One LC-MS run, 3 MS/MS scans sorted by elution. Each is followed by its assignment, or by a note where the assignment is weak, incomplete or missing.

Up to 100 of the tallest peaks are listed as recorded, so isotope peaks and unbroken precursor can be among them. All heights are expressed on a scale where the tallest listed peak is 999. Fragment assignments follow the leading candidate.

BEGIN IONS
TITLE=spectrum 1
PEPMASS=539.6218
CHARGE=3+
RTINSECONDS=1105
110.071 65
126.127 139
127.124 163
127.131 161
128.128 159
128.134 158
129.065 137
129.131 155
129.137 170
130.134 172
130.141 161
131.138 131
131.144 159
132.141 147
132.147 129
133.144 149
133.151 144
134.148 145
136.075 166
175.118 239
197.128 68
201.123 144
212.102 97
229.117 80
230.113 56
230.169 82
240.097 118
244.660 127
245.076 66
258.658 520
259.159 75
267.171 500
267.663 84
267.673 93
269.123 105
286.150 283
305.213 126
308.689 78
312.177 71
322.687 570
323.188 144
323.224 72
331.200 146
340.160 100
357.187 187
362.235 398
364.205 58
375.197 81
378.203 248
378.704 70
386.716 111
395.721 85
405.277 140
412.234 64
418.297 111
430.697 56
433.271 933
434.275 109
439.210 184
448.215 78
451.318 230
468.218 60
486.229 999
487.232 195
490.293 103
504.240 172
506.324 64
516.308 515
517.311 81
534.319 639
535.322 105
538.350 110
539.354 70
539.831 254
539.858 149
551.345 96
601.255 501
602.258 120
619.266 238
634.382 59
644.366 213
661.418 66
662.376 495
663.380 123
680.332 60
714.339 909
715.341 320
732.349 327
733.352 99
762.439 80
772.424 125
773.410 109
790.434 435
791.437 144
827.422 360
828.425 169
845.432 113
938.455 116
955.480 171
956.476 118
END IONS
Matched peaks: no assignments
Top candidate: no peptide assigned
Observed mass: 1615.844 Da

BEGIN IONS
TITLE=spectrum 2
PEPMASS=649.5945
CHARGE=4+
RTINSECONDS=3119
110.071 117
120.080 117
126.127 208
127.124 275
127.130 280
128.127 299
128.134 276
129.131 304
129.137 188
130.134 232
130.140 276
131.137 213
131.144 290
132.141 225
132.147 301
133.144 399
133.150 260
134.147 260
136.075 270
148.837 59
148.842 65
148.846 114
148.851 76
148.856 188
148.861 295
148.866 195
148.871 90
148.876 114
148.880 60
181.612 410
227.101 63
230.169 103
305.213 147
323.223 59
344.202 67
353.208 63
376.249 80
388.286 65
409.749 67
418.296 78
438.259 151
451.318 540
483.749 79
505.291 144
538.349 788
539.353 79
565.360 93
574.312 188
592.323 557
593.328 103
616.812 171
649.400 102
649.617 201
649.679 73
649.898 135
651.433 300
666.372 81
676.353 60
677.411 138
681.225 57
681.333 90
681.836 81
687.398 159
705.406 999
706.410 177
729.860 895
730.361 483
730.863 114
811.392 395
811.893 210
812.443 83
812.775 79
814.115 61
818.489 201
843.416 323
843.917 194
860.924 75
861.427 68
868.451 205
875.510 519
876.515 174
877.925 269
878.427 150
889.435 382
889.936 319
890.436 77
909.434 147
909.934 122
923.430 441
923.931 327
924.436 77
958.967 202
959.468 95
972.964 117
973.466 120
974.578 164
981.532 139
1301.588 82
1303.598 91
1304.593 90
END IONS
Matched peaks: 451.32 = y1 +K[TMTpro], 538.35 = y2 +S, 651.43 = y3 +I, 616.81 = y8++, 681.33 = y9++ +E, 729.86 = y10++ +P, 811.39 = y11++ +Y, 860.92 = y12++ +V, 889.44 = y13++ +G, 376.25 = b1 +[TMTpro]-A, 505.29 = b2 +E, 592.32 = b3 +S, 705.41 = b4 +L, 818.49 = b5 +I, 875.51 = b6 +G, 974.58 = b7 +V, 574.31 = b3-H2O, 687.40 = b4-H2O, 677.41 = a4, 227.10 = internal PE, 136.08 = immonium Y, 305.21 = intact tag, 126.13 = reporter, 127.12 = reporter, 127.13 = reporter, 128.13 = reporter, 128.13 = reporter, 129.13 = reporter, 129.14 = reporter, 130.13 = reporter, 130.14 = reporter, 131.14 = reporter, 131.14 = reporter, 132.14 = reporter, 132.15 = reporter, 133.14 = reporter, 133.15 = reporter, 134.15 = reporter, 539.35 = y2 13C, 593.33 = b3 13C, 681.84 = y9++ 13C, 706.41 = b4 13C, 730.36 = y10++ 13C, 730.86 = y10++ 13C2, 811.89 = y11++ 13C, 861.43 = y12++ 13C, 876.52 = b6 13C, 889.94 = y13++ 13C, 890.44 = y13++ 13C2
Top candidate: [TMTpro]-AESLIGVYPEQGDC[Carbamidomethyl]VISK[TMTpro], carrying a sodium ion in place of a proton (+21.982 Da) at an undetermined site
Certainty: 90%
Observed mass: 2594.349 Da

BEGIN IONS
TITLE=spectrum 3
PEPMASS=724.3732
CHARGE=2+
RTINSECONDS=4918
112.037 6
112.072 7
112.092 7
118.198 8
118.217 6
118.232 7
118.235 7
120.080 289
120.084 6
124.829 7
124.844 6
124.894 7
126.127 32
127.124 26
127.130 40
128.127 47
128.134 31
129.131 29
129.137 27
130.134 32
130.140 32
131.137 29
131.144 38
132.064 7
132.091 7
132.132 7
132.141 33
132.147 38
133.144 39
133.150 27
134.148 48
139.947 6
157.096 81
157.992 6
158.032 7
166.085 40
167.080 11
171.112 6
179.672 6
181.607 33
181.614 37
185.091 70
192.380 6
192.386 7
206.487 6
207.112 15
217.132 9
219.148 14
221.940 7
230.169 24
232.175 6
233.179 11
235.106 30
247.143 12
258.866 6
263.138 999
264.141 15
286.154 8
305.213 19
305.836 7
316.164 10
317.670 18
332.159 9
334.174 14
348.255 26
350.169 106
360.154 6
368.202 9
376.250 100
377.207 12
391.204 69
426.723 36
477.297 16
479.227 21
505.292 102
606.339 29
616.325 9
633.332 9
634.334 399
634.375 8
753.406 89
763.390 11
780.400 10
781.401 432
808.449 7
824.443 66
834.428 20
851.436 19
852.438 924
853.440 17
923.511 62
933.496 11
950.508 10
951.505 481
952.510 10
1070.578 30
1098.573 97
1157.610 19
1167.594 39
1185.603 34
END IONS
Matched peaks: 166.09 = y1 +F, 263.14 = y2 +P, 350.17 = y3 +S, 376.25 = b1 +[TMTpro]-A, 505.29 = b2 +E, 634.33 = b3 +E, 781.40 = b4 +F, 852.44 = b5 +A, 951.51 = b6 +V, 1098.57 = b7 +F, 1185.60 = b8 +S, 332.16 = y3-H2O, 479.23 = y4-H2O, 616.33 = b3-H2O, 763.39 = b4-H2O, 834.43 = b5-H2O, 933.50 = b6-H2O, 1167.59 = b8-H2O, 348.26 = a1, 477.30 = a2, 606.34 = a3, 753.41 = a4, 824.44 = a5, 923.51 = a6, 1070.58 = a7, 1157.61 = a8, 157.10 = internal SP-CO, 167.08 = internal SP-H2O, 171.11 = internal AV, 185.09 = internal SP, 207.11 = internal FS-CO, 219.15 = internal VF-CO, 235.11 = internal FS, 247.14 = internal VF, 316.16 = internal VFS-H2O, 334.17 = internal VFS, 120.08 = immonium F, 305.21 = intact tag, 126.13 = reporter, 127.12 = reporter, 127.13 = reporter, 128.13 = reporter, 128.13 = reporter, 129.13 = reporter, 129.14 = reporter, 130.13 = reporter, 130.14 = reporter, 131.14 = reporter, 131.14 = reporter, 132.14 = reporter, 132.15 = reporter, 133.14 = reporter, 133.15 = reporter, 134.15 = reporter, 264.14 = y2 13C, 853.44 = b5 13C, 952.51 = b6 13C
Top candidate: [TMTpro]-AEEFAVFSPF
Certainty: 99%
Modified residues: a TMTpro tag on the N-terminus; Molecular formula: C64[13C]7H99N11[15N]2O19; Calculated monoisotopic mass: 1446.7356 Da; Error: -2.6 ppm; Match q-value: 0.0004; Observed mass: 1446.732 Da

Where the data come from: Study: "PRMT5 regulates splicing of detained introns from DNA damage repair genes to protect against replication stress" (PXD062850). Species: Homo sapiens. The study asks why Merkel cell carcinoma cells are sensitive to PRMT5 inhibition. Cells were treated with a PRMT5 inhibitor for 4, 8 or 12 days and profiled by multiplexed TMT proteomics, alongside CRISPR screening and transcriptome analysis of detained intron splicing. Sample details: material: Merkel cell carcinoma cells. Cleavage enzyme: trypsin. Mass spectrometer: Orbitrap Eclipse. Fragmentation method: HCD.